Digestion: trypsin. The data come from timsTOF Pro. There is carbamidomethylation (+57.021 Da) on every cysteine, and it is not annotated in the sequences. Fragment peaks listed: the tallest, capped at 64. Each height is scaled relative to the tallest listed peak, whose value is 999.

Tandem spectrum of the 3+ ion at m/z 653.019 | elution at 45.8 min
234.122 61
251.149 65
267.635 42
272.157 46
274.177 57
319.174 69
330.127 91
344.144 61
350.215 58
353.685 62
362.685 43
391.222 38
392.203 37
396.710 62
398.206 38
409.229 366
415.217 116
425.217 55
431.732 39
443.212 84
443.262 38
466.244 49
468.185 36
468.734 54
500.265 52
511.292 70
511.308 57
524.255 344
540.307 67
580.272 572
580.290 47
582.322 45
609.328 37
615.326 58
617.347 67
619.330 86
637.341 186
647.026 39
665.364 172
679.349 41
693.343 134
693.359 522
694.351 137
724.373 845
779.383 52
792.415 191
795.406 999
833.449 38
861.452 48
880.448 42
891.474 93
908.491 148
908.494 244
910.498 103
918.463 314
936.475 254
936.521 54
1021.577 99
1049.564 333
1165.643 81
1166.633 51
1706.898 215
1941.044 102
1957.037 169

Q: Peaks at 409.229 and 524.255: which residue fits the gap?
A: That is a gap of 115.026, so it matches aspartate (D) (residue mass 115.027).

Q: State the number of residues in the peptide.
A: Its length is 18 residues.

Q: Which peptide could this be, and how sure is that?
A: IHVDDIVSGLLASLDHPR (prob. 99%)

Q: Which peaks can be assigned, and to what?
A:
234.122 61 unassigned
251.149 65 b2
267.635 42 unassigned
272.157 46 unassigned
274.177 57 unassigned
319.174 69 y5 2+
330.127 91 int(VDD)
344.144 61 int(DDI)
350.215 58 b3
353.685 62 y6-H2O 2+
362.685 43 y6 2+
391.222 38 y3-H2O
392.203 37 y3-NH3
396.710 62 b7 2+
398.206 38 y7 2+
409.229 366 y3
415.217 116 int(DIVS)
425.217 55 unassigned
431.732 39 unassigned
443.212 84 int(VDDI)
443.262 38 unassigned
466.244 49 unassigned
468.185 36 unassigned
468.734 54 b9 2+
500.265 52 unassigned
511.292 70 y9 2+
511.308 57 unassigned
524.255 344 y4
540.307 67 unassigned
580.272 572 b5
580.290 47 unassigned
582.322 45 unassigned
609.328 37 unassigned
615.326 58 y17 3+
617.347 67 b12 2+
619.330 86 y5-H2O
637.341 186 y5
647.026 39 precursor-H2O 3+
665.364 172 a6
679.349 41 unassigned
693.343 134 unassigned
693.359 522 b6
694.351 137 unassigned
724.373 845 y6
779.383 52 unassigned
792.415 191 b7
795.406 999 y7
833.449 38 unassigned
861.452 48 b8-H2O
880.448 42 unassigned
891.474 93 y8-NH3
908.491 148 unassigned
908.494 244 y8
910.498 103 unassigned
918.463 314 b9-H2O
936.475 254 b9
936.521 54 unassigned
1021.577 99 y9
1049.564 333 b10
1165.643 81 y11
1166.633 51 unassigned
1706.898 215 y16
1941.044 102 unassigned
1957.037 169 precursor